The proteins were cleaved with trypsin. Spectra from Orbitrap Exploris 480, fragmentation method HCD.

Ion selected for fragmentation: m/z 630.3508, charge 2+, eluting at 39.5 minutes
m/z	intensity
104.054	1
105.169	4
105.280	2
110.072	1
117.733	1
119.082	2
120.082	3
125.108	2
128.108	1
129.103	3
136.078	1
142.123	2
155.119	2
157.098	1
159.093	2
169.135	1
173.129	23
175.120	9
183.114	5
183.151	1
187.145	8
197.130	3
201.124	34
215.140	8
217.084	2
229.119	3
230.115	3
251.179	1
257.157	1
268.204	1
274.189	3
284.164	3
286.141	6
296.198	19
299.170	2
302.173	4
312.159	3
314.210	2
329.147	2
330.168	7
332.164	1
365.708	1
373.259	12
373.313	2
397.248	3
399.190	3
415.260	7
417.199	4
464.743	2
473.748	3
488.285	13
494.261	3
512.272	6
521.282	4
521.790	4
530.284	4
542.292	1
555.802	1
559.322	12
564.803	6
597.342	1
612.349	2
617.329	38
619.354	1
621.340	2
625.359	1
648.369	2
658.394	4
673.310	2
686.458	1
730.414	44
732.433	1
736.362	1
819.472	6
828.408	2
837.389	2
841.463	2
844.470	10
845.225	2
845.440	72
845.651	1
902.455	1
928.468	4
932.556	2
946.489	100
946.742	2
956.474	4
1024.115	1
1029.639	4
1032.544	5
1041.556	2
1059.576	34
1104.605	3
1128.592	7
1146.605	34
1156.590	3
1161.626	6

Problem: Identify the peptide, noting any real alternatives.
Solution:
1. LSLTDIEDVVR, probability 99%

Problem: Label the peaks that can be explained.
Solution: 175.120 y1 | 274.189 y2 | 373.259 y3 | 488.285 y4 | 617.329 y5 | 730.414 y6 | 365.708 y6^2+ | 845.440 y7 | 946.489 y8 | 473.748 y8^2+ | 1059.576 y9 | 1146.605 y10 | 201.124 b2 | 314.210 b3 | 415.260 b4 | 530.284 b5 | 828.408 y7-NH3 | 464.743 y8-H2O^2+ | 1041.556 y9-H2O | 521.282 y9-H2O^2+ | 1128.592 y10-H2O | 564.803 y10-H2O^2+ | 183.114 b2-H2O | 296.198 b3-H2O | 397.248 b4-H2O | 512.272 b5-H2O | 625.359 b6-H2O | 173.129 a2 | 621.340 p-H2O^2+ | 187.145 int(LT-CO) | 197.130 int(LT-H2O) | 215.140 int(LT) | 217.084 int(TD) | 229.119 int(DI) | 284.164 int(SLT-H2O) | 302.173 int(SLT) | 312.159 int(LTD-H2O) | 330.168 int(LTD) | 417.199 int(SLTD)
Likely also present: VGGDISIMLLDK, charge 2, m/z 630.85; its peaks: 157.098 b2 | 329.147 b4 | 619.354 y5 | 732.433 y6 | 819.472 y7 | 932.556 y8 | 1104.605 y10 | 1161.626 y11